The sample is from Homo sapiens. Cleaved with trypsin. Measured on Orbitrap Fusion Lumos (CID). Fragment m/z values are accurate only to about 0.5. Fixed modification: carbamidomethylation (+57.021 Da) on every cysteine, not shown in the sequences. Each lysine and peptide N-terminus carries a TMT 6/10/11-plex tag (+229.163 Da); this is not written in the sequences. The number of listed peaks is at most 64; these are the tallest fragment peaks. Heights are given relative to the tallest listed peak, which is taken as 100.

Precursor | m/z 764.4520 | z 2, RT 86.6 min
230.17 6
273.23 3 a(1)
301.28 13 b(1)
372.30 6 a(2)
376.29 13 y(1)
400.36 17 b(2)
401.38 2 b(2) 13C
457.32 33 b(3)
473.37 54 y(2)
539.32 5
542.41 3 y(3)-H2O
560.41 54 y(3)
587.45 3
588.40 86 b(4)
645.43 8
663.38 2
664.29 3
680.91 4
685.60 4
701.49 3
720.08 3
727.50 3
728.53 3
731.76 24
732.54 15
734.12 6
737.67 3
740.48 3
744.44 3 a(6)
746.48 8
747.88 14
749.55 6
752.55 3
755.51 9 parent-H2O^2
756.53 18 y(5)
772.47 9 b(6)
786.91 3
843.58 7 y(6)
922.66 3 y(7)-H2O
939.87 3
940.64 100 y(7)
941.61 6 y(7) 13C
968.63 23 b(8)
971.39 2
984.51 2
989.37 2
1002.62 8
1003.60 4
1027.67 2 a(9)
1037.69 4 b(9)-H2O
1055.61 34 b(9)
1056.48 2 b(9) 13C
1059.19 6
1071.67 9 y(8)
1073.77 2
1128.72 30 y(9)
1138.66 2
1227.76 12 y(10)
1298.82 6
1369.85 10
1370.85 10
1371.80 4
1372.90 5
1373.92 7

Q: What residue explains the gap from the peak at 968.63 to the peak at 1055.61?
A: Measured gap 86.98 versus residue mass 87.03: a match to serine (S).

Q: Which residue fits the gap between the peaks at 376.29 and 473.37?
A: Gap 97.08: proline (P), residue mass 97.05.

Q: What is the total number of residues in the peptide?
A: Number of residues: 11.

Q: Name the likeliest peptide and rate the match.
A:
#1 AVGMPSPVSPK (secure)

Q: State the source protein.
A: AF4/FMR2 family member 4 (AFF4, Q9UHB7), residues 1050 to 1060.

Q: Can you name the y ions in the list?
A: y1, y2, y3, y5, y6, y7, y8, y9 and y10.

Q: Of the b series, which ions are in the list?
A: b1, b2, b3, b4, b6, b8 and b9.